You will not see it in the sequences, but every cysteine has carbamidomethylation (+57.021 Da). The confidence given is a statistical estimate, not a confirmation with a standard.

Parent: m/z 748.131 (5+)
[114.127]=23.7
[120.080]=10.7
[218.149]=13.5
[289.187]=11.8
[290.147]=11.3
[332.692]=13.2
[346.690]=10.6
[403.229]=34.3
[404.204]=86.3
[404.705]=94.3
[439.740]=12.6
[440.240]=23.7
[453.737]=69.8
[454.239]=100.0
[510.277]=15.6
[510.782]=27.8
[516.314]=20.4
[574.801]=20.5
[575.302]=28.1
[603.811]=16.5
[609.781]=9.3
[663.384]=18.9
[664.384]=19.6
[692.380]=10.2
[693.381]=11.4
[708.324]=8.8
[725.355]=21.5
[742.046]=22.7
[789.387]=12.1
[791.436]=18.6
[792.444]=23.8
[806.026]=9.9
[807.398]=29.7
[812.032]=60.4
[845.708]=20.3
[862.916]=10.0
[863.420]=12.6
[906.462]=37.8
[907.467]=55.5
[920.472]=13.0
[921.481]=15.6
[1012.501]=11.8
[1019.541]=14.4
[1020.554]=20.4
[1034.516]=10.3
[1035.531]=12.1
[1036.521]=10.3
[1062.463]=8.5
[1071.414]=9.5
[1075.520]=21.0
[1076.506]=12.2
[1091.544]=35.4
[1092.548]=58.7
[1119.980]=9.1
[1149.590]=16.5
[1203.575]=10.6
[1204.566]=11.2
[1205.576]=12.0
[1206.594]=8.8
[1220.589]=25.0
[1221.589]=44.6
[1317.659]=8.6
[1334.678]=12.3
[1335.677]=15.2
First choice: LSCDYFDTSLTPVDNKDEYTFDHYNYKEEK
Assignment confidence: 60%
Other contenders: -
Neutral mass: 3735.619 Da
Fragment annotation: 708.32 [y16+++], 812.03 [y19+++ +PVD], 845.71 [y20+++ +T], 1071.41 [b9-H2O], 120.08 [F immonium]

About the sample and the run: Material from Lepeophtheirus salmonis was analysed. The study characterises major vault protein paralogues in the salmon louse and their expression across tissues. A single gel band at about 100 kDa from cement of adult female lice was analysed by proteomics to identify the protein. Digestion of the proteins employed trypsin. MS instrument: Orbitrap Eclipse | fragmentation: HCD.